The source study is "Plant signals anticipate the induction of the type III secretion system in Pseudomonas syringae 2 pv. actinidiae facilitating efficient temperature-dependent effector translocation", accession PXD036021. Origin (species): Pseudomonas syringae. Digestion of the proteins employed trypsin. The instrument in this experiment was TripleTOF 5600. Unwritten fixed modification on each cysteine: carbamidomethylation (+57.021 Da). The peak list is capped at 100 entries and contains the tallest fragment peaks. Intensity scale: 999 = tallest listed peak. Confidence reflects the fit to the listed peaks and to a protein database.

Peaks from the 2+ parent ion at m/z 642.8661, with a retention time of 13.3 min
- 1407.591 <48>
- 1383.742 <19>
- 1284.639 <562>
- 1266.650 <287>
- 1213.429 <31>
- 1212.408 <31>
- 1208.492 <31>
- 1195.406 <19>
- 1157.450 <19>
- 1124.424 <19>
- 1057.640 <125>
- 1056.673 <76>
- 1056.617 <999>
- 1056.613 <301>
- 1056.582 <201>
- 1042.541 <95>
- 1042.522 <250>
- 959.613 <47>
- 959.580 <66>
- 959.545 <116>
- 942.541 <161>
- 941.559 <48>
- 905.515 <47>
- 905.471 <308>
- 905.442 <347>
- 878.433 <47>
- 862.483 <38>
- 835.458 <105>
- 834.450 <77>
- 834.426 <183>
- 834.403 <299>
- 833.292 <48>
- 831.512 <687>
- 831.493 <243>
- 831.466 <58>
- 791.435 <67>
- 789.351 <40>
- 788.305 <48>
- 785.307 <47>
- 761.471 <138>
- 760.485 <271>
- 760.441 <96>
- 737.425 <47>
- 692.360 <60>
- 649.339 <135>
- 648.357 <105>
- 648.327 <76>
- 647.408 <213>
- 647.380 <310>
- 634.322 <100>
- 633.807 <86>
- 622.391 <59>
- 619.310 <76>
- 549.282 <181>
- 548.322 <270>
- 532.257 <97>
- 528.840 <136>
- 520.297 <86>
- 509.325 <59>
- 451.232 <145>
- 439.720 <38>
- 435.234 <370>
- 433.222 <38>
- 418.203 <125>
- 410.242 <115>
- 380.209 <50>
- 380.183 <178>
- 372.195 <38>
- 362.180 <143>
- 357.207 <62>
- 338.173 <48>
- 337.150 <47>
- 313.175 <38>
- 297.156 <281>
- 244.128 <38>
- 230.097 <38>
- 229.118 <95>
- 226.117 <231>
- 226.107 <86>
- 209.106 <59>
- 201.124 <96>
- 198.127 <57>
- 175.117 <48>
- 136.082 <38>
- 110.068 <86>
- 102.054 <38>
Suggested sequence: VEPQAIVIPYR (99%)
Modified residues: none
Elemental formula: C60H97N15O16
Matched intensity: 36%
Precursor neutral mass: 1283.718 Da
Peak labels: y9 (1056.617), y7 (831.512), y3 (435.234), y5 (647.380), internal PQA (297.156), y6 (760.485), y4 (548.322), y8-NH3 (942.541), y3-NH3 (418.203), internal PQAI (410.242), a2 (201.124), b2 (229.118), y9-NH3^2+ (520.297), y8 (959.580), internal PQAIVI (622.391), y1 (175.117), b7 (737.425), imm. E (102.054)